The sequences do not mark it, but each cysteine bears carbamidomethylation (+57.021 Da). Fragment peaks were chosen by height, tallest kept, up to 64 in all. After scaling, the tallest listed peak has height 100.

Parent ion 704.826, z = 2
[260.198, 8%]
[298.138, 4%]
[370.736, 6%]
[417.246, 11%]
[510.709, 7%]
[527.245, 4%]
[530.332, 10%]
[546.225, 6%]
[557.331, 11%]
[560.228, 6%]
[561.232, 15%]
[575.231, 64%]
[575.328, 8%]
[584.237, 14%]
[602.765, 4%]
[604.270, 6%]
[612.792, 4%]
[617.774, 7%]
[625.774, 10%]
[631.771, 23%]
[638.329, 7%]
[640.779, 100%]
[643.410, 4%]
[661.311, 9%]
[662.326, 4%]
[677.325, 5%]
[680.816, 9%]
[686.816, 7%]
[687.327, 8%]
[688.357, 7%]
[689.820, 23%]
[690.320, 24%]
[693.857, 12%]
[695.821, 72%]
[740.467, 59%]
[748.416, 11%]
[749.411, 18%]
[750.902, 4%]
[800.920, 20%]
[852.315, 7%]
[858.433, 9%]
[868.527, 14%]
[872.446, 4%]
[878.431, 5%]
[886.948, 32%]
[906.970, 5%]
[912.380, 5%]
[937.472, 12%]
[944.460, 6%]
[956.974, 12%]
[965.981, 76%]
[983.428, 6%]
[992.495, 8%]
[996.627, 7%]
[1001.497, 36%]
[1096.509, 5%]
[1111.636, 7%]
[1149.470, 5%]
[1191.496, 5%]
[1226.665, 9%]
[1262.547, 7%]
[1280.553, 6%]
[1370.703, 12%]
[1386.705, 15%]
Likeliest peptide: SPQLAGEMPAELK and a calcium ion in place of two protons (+37.947 Da), position not fixed by the fragments (75%)
Precursor neutral mass: 1407.637 Da
Peaks accounted for:
| m/z | ion |
|---|---|
| 260.198 | y2 |
| 557.331 | y5 |
| 688.357 | y6 |
| 912.380 | y8 |
| 983.428 | y9 |
| 1096.509 | y10 |
| 612.792 | y11++ |
| 661.311 | y12++ |
| 852.315 | b8 |
| 1149.470 | b11 |
| 1262.547 | b12 |
| 604.270 | y11-NH3++ |
| 695.821 | prec-H2O++ |

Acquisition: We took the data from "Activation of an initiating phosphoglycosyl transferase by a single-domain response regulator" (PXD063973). Biological source: Myxococcus xanthus DK 1622. Cells grown exponentially in 1% CTT broth; whole-cell SLS lysis, trypsin digest and DIA, or biotin labelling, streptavidin pull-down and on-bead digest with DDA; nanoLC C18, Orbitrap Exploris 480, HCD. Sample details: strain: DK1622 background; material: cells. For digestion, trypsin was used. Spectra were recorded on Orbitrap Exploris 480 using HCD fragmentation.